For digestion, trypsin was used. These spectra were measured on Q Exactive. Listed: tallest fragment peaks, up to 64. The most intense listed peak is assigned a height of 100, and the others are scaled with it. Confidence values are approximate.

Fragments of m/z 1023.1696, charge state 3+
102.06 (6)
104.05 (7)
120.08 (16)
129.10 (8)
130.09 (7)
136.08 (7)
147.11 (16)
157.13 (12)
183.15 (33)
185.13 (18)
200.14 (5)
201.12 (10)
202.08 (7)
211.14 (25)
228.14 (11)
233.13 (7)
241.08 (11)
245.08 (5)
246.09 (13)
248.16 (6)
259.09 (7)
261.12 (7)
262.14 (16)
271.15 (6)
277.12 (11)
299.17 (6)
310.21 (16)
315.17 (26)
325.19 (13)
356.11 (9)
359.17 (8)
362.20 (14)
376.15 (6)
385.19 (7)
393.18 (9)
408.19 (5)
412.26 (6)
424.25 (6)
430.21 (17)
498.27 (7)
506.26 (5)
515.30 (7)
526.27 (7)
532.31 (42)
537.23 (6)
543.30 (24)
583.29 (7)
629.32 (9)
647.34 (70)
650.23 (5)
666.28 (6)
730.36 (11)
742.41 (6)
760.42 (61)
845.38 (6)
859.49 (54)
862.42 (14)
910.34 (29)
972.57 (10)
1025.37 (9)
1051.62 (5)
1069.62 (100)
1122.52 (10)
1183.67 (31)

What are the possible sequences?
ALMNLGFDPYFEEEDINPIVLN[Deamidated]GLNTK
Probability correct: 0.99

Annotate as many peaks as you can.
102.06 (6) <imm. E>
104.05 (7) <imm. M>
120.08 (16) <imm. F>
129.10 (8) <y1-H2O>
130.09 (7) <y1-NH3>
136.08 (7) <imm. Y>
147.11 (16) <y1>
157.13 (12) <a2>
183.15 (33) <internal PI-CO>
185.13 (18) <b2>
200.14 (5) <internal NL-CO>
201.12 (10) <?>
202.08 (7) <?>
211.14 (25) <internal PI>
228.14 (11) <internal NL>
233.13 (7) <internal PY-CO>
241.08 (11) <internal EE-H2O>
245.08 (5) <internal ED>
246.09 (13) <internal MN>
248.16 (6) <y2>
259.09 (7) <internal EE>
261.12 (7) <internal PY>
262.14 (16) <?>
271.15 (6) <?>
277.12 (11) <internal FE>
299.17 (6) <?>
310.21 (16) <internal PIV>
315.17 (26) <y6-H2O^2>
325.19 (13) <internal INP>
356.11 (9) <?>
359.17 (8) <internal LMN>
362.20 (14) <y3>
376.15 (6) <internal DPY>
385.19 (7) <?>
393.18 (9) <?>
408.19 (5) <internal PYF>
412.26 (6) <?>
424.25 (6) <internal NPIV>
430.21 (17) <b4>
498.27 (7) <?>
506.26 (5) <?>
515.30 (7) <a5>
526.27 (7) <b5-NH3>
532.31 (42) <y5>
537.23 (6) <internal PYFE>
543.30 (24) <b5>
583.29 (7) <b6-NH3>
629.32 (9) <?>
647.34 (70) <y6>
650.23 (5) <?>
666.28 (6) <internal PYFEE>
730.36 (11) <b7-NH3>
742.41 (6) <y7-H2O>
760.42 (61) <y7>
845.38 (6) <b8-NH3>
859.49 (54) <y8>
862.42 (14) <b8>
910.34 (29) <?>
972.57 (10) <y9>
1025.37 (9) <?>
1051.62 (5) <y10-H2O>
1069.62 (100) <y10>
1122.52 (10) <b10>
1183.67 (31) <y11>

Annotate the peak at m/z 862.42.
The ion b8 accounts for m/z 862.42: the first 8 residues (ALMNLGFD), charge 1+.

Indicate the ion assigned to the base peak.
m/z 1069.62 represents y10, namely the last 10 residues (PIVLNGLNTK), charge 1+.

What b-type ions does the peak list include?
b2, b4, b5, b8 and b10.